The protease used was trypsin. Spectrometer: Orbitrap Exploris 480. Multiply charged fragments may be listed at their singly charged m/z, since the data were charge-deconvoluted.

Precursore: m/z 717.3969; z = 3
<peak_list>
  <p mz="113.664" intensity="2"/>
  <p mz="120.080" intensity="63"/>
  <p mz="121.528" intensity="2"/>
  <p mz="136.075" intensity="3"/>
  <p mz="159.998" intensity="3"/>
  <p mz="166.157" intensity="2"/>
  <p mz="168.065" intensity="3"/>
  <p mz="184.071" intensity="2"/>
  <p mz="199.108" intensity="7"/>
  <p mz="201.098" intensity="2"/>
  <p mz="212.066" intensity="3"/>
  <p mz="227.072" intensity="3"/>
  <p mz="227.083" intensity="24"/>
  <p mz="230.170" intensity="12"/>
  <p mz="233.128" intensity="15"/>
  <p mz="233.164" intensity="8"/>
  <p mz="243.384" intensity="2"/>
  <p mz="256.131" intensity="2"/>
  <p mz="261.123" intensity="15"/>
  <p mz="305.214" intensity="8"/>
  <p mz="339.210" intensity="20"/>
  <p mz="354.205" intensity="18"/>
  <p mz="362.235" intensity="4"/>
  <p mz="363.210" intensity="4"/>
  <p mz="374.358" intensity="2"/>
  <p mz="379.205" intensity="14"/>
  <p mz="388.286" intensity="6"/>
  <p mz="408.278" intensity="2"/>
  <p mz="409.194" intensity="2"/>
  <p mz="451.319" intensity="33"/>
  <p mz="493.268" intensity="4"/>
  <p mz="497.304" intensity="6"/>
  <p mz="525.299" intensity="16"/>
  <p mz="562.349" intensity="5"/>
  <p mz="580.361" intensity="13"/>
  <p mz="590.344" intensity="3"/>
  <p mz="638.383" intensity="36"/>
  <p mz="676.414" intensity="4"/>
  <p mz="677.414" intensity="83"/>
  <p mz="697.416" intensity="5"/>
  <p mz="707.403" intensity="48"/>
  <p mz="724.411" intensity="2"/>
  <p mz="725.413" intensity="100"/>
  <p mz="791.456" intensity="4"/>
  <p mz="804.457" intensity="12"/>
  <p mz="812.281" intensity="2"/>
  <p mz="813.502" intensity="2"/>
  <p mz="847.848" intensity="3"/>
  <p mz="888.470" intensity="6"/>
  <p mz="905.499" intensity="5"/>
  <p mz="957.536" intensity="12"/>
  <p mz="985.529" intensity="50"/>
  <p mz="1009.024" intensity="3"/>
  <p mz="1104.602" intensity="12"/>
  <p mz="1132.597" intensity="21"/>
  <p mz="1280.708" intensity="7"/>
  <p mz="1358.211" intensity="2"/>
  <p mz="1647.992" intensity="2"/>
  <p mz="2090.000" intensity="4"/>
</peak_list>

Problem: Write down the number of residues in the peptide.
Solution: Its length is 13 residues.

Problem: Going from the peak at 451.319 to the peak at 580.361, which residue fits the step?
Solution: The residue mass of glutamate (E) is 129.043, which matches the gap of 129.042.

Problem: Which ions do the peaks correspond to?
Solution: 451.32 [y1+]; 580.36 [y2+]; 677.41 [y3+]; 339.21 [y3++]; 791.46 [y4+]; 905.50 [y5+]; 362.24 [b1+]; 525.30 [b2+]; 638.38 [b3+]; 725.41 [b4+]; 985.53 [b6+]; 1132.60 [b7+]; 562.35 [y2-H2O+]; 888.47 [y5-NH3+]; 707.40 [b4-H2O+]; 804.46 [b5-H2O+]; 497.30 [a2+]; 697.42 [a4+]; 957.54 [a6+]; 1104.60 [a7+]; 233.13 [int. PY-CO]; 261.12 [int. PY]; 120.08 [imm F]; 136.08 [imm Y]; 305.21 [tag ion]

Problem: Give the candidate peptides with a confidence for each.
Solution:
  (+304.21)-GYLSPYFINNPEK(+304.21) (prob. 99%)

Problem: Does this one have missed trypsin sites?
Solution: No missed sites.

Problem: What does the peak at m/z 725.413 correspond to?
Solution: The signal at m/z 725.413 is annotated b4+: the first 4 residues (GYLS), charge 1+.